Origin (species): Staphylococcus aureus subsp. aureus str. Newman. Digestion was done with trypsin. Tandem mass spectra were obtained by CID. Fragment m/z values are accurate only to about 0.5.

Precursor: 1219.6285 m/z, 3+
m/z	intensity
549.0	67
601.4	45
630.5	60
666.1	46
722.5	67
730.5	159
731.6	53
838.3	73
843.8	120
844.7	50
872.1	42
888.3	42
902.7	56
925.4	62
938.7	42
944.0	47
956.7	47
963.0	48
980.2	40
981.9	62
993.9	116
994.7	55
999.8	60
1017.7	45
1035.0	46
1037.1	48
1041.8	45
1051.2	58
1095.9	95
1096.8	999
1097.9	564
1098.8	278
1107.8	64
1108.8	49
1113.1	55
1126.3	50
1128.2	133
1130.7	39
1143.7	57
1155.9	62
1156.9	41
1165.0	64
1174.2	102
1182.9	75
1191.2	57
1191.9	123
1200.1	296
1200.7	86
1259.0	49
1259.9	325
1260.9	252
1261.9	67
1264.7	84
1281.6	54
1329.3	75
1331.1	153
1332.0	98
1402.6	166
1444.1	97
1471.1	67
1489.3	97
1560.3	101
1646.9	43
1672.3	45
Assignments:
ion	m/z
y10^2+	549.0
y12^2+	666.1
y6	730.5
y6 13C	731.6
y7	843.8
y7 13C	844.7
b18^2+	944.0
y9-H2O	981.9
y18^2+ or b19^2+	993.9
y9	999.8
y10	1096.8
y10 13C	1097.9
b21^2+	1107.8
b11	1130.7
y11	1259.9
y11 13C	1260.9
y23^2+	1264.7
y12	1331.1
y12 13C	1332.0
y13	1444.1
y15	1672.3
Candidate peptides:
#1 MFSPSPAHFGAEPNSNTNVIDLAYPGVLPVVNK[+8.0142]R[+10.0083]	90%
Molecular formula: C152[13C]12H252N38[15N]6O48S; Mass error: +1.7 ppm; Matched intensity: 52%; Cleavages seen: 10 of 33; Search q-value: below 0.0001; Taxon: Staphylococcus aureus; Residues the ladder does not order: M1-A11, E12-N18, I20-D21, G26-V27, P29-R34